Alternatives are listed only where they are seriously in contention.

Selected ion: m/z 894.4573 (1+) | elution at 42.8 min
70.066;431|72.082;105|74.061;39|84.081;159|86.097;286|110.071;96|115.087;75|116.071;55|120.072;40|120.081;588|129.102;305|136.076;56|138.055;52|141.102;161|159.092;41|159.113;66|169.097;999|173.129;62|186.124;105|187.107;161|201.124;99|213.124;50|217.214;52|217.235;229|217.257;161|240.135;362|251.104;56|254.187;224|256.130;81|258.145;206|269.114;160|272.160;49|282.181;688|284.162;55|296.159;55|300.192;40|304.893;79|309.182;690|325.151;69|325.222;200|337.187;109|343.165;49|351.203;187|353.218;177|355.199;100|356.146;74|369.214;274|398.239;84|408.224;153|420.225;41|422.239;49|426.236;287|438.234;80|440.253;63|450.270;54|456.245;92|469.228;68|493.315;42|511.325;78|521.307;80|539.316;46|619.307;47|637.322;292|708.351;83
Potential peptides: {"SVAPAISSY": 0.99}
Modifications: none
Calculated mass: 893.4494 Da
Share of listed intensity explained: 46%
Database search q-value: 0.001
Precursor neutral mass: 893.450 Da
Identified fragments: 70.066 = imm. P | 72.082 = imm. V | 86.097 = imm. L/I | 136.076 = imm. Y | 159.113 = a2 | 187.107 = b2 | 240.135 = int. APA | 251.104 = y2-H2O | 258.145 = b3 | 269.114 = y2 | 272.160 = int. AIS | 282.181 = int. PAI | 337.187 = b4-H2O | 353.218 = int. APAI | 355.199 = b4 | 356.146 = y3 | 369.214 = int. PAIS | 398.239 = a5 | 408.224 = b5-H2O | 426.236 = b5 | 456.245 = int. PAISS | 469.228 = y4 | 511.325 = a6 | 521.307 = b6-H2O | 539.316 = b6 | 619.307 = y6-H2O | 637.322 = y6 | 708.351 = y7

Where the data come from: The sample under study is from Hermetia illucens. The study looks for antimicrobial peptides that black soldier fly larvae make when challenged with the sulfate-reducing bacterium Desulfovibrio vulgaris. Fifth-instar larvae injected with D. vulgaris were compared with untreated control larvae by peptidomics, and upregulated peptides were screened as antimicrobial candidates. Sample details: material: whole larvae; time: fifth-instar larvae, 24 h after challenge; treatment: untreated control; extract: 8 M urea lysate, ultrafiltration filtrate (peptides). Digestion enzyme: none used. Fragmentation: HCD; instrument: Q Exactive HF-X.